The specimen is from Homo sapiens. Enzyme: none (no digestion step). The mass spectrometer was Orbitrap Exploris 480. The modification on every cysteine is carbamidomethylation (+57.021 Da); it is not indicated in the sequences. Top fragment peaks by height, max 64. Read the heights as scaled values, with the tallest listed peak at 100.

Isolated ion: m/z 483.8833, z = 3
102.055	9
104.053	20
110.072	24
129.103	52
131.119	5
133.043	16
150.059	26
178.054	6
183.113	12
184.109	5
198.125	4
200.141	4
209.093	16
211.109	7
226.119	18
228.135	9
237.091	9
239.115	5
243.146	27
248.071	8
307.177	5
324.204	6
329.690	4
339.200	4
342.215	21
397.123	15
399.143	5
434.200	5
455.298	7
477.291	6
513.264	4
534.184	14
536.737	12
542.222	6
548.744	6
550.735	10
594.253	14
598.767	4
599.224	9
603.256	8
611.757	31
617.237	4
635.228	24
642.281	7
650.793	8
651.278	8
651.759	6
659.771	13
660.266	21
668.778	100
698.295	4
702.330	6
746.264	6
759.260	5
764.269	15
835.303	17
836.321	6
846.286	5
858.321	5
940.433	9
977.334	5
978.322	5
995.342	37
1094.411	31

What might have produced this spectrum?
LNKVCAETHCSM (0.99)

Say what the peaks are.
668.778 [y11 2+] | 995.342 [y8] | 1094.411 [y9] | 611.757 [y10 2+] | 243.146 [internal NK] | 150.059 [y1] | 110.072 [imm(H)] | 635.228 [y5] | 342.215 [internal NKV] | 660.266 [y11-NH3 2+] | 104.053 [imm(M)] | 835.303 [y7] | 133.043 [imm(C(cam))] | 397.123 [y3] | 764.269 [y6] | 534.184 [y4] | 659.771 [y11-H2O 2+] | 228.135 [b2] | 102.055 [imm(E)] | 237.091 [y2] | 650.793 [b11 2+] | 248.071 [internal CS] | 455.298 [b4] | 211.109 [b2-NH3] | 642.281 [b11-NH3 2+] | 746.264 [y6-H2O] | 239.115 [internal TH] | 977.334 [y8-H2O] | 399.143 [internal THC] | 339.200 [b3-NH3] | 200.141 [a2] | 598.767 [b10-NH3 2+]

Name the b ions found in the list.
b2, b4 and b11.

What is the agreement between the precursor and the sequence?
Error +4.8 ppm vs. calculated m/z 483.8810.